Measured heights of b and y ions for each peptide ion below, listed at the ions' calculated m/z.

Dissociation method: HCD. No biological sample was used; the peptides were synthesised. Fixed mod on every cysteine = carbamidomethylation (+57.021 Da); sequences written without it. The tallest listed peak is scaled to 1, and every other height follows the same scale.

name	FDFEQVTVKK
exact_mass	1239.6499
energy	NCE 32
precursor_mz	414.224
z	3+
Peak,peak_mz,I,ion
1,147.113,0.54,y_1
2,238.166,0.10,y_4^2
3,263.103,0.90,b_2
4,275.208,0.97,y_2
5,287.700,0.03,y_5^2
6,374.276,0.31,y_3
7,410.171,0.23,b_3
8,416.250,0.05,y_7^2
9,475.324,1.00,y_4
10,489.785,0.15,y_8^2
11,539.214,0.21,b_4
12,547.298,0.05,y_9^2
13,574.392,0.51,y_5
14,667.272,0.03,b_5
15,702.451,0.44,y_6
16,831.493,0.59,y_7
$$$$

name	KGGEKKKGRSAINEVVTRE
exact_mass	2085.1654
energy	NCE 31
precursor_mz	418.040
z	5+
Peak,peak_mz,I,ion
1,148.060,0.02,y_1
2,252.642,0.03,y_4^2
3,304.162,0.03,y_2
4,314.692,0.01,b_6^2
5,372.188,0.02,b_4
6,376.560,0.01,b_11^3
7,378.740,0.01,b_7^2
8,405.209,0.45,y_3
9,414.254,0.05,b_12^3
10,452.269,0.39,b_13^3
11,495.283,0.35,b_14^3
12,500.283,0.04,b_5
13,504.278,1.00,y_4
14,528.306,0.01,b_15^3
15,564.336,0.02,b_11^2
16,603.346,0.05,y_5
17,620.878,0.09,b_12^2
18,628.378,0.01,b_6
19,677.899,0.27,b_13^2
20,742.421,0.11,b_14^2
$$$$

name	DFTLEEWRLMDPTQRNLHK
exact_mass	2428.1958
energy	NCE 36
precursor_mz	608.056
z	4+
Peak,peak_mz,I,ion
1,147.113,0.32,y_1
2,263.103,0.22,b_2
3,284.172,0.08,y_2
4,364.150,0.07,b_3
5,448.757,0.02,y_7^2
6,497.283,1.00,y_8^2
7,511.299,0.01,y_4
8,554.797,0.01,y_9^2
9,565.635,0.03,y_13^3
10,651.664,0.09,y_15^3
11,676.859,0.01,y_11^2
12,689.358,0.12,y_16^3
13,723.041,0.20,y_17^3
14,795.458,0.05,y_6
15,847.949,0.02,y_13^2
16,896.506,0.01,y_7
17,912.470,0.02,y_14^2
18,976.992,0.05,y_15^2
19,993.559,0.03,y_8
20,1073.523,0.06,b_17^2
$$$$

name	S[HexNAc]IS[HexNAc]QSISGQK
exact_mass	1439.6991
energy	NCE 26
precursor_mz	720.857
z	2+
Peak,peak_mz,I,ion
1,147.113,0.06,y_1
2,332.193,0.08,y_3
3,404.203,0.08,b_2
4,419.225,0.75,y_4
5,532.309,0.22,y_5
6,619.341,0.76,y_6
7,747.400,0.27,y_7
8,1037.511,1.00,y_8
$$$$

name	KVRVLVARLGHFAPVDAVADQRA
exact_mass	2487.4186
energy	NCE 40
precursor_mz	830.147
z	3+
Peak,peak_mz,I,ion
1,228.171,0.02,b_2
2,246.156,0.04,y_2
3,374.215,1.00,y_3
4,384.272,0.09,b_3
5,461.819,0.03,b_8^2
6,489.242,0.02,y_4
7,596.424,0.03,b_5
8,615.401,0.08,b_11^2
9,659.347,0.09,y_6
10,688.935,0.04,b_12^2
11,695.493,0.04,b_6
12,724.454,0.11,b_13^2
13,730.384,0.23,y_7
14,766.530,0.03,b_7
15,822.515,0.03,b_15^2
16,845.411,0.06,y_8
17,880.028,0.40,b_16^2
18,915.547,0.07,b_17^2
19,965.081,0.02,b_18^2
20,1003.550,0.02,y_19^2
21,1041.532,0.17,y_10
22,1058.113,0.13,b_20^2
23,1112.569,0.06,y_11
24,1259.638,0.03,y_12
$$$$

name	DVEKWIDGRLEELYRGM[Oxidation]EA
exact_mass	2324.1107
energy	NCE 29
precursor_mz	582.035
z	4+
Peak,peak_mz,I,ion
1,215.103,0.23,b_2
2,219.098,0.03,y_2
3,329.663,0.02,b_5^2
4,344.145,0.06,b_3
5,472.240,0.07,b_4
6,490.912,0.02,b_12^3
7,550.280,0.05,b_9^2
8,579.255,0.04,y_5
9,634.995,0.12,b_15^3
10,654.002,0.07,b_16^3
11,658.320,0.14,b_5
12,661.332,0.06,y_16^3
13,671.344,0.07,b_11^2
14,703.014,0.76,b_17^3
15,704.346,0.33,y_17^3
16,720.351,0.19,y_12^2
17,735.865,0.36,b_12^2
18,737.369,0.17,y_18^3
19,742.319,0.11,y_6
20,746.028,1.00,b_18^3
21,777.865,0.40,y_13^2
22,792.407,0.09,b_13^2
23,834.406,0.16,y_14^2
24,886.430,0.15,b_7
25,927.446,0.17,y_15^2
$$$$

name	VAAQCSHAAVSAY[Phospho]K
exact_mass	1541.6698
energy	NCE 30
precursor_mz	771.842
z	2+
Peak,peak_mz,I,ion
1,147.113,0.09,y_1
2,171.113,0.34,b_2
3,242.150,0.09,b_3
4,370.208,0.14,b_4
5,390.142,0.46,y_2
6,461.180,0.32,y_3
7,548.212,0.80,y_4
8,587.242,0.07,y_10^2
9,647.280,0.28,y_5
10,686.789,1.00,y_12^2
11,718.317,0.34,y_6
12,722.308,0.52,y_13^2
13,754.330,0.19,b_7
14,789.354,0.37,y_7
15,825.367,0.27,b_8
16,896.404,0.37,b_9
17,926.413,0.31,y_8
18,995.473,0.46,b_10
19,1013.445,0.45,y_9
20,1153.542,0.08,b_12
21,1173.476,0.26,y_10
$$$$

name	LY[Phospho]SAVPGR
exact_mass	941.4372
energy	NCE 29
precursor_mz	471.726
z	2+
Peak,peak_mz,I,ion
1,175.119,0.06,y_1
2,232.140,0.02,y_2
3,329.193,0.81,y_3
4,357.121,0.38,b_2
5,428.262,0.14,y_4
6,444.153,0.12,b_3
7,499.299,0.17,y_5
8,515.190,0.21,b_4
9,586.331,1.00,y_6
10,614.259,0.04,b_5
11,829.360,0.39,y_7
$$$$